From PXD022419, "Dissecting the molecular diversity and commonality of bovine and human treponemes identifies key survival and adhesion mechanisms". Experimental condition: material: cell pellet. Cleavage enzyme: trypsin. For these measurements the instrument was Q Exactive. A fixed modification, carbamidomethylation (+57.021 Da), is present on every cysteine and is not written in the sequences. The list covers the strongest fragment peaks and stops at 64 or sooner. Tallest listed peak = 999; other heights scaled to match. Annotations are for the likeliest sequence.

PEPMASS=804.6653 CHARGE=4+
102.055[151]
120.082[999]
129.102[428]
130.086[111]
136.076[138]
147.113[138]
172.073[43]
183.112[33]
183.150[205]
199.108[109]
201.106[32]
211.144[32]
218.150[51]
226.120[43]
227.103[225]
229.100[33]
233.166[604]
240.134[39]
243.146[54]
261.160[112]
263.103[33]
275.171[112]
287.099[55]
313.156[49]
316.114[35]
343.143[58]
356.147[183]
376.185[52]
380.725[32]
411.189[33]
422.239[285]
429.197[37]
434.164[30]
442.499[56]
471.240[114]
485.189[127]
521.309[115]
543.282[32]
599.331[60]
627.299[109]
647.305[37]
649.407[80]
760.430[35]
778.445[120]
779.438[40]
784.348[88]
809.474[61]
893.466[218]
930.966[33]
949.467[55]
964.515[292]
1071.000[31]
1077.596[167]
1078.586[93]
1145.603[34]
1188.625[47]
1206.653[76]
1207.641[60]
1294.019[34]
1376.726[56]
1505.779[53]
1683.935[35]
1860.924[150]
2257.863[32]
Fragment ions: 147.113 is y1, 218.150 is y2, 275.171 is y3, 422.239 is y4, 521.309 is y5, 649.407 is y6, 778.445 is y7, 893.466 is y8, 964.515 is y9, 1077.596 is y10, 1206.653 is y11, 1376.726 is y13, 1505.779 is y14, 1860.924 is y17, 930.966 is y17++, 261.160 is b2, 376.185 is b3, 129.102 is y1-H2O, 130.086 is y1-NH3, 760.430 is y7-H2O, 380.725 is y7-H2O++, 1188.625 is y11-H2O, 243.146 is b2-H2O, 233.166 is a2, 172.073 is internal-GN, 183.150 is internal-PI-CO, 199.108 is internal-PE-CO, 201.106 is internal-PM-CO, 211.144 is internal-PI, 227.103 is internal-PE, 229.100 is internal-PM, 263.103 is internal-FD, 287.099 is internal-DGN, 316.114 is internal-EEG, 343.143 is internal-NPM, 356.147 is internal-PEE, 429.197 is internal-EEGL, 434.164 is internal-FDGN, 471.240 is internal-PMNK, 485.189 is internal-PEEE, 599.331 is internal-PMNKK, 102.055 is imm E, 120.082 is imm F
Best candidate: LFDGNPMNKKPIPEEEGLELADEKVFGAK
Confidence: high
Modifications: none
Molecular formula: C144H227N35O46S
Calculated mass: 3214.6220 Da
Precursor error: +3.1 ppm
Intensity explained: 84%
Protein: Flagellar filament outer layer protein FlaA (FUT82_03555, A0A0B7GZY4)
Location: 81-109
Observed mass: 3214.632 Da
Residues the ladder does not order: L1-F2, G4-I12, P13-E15, G17-L18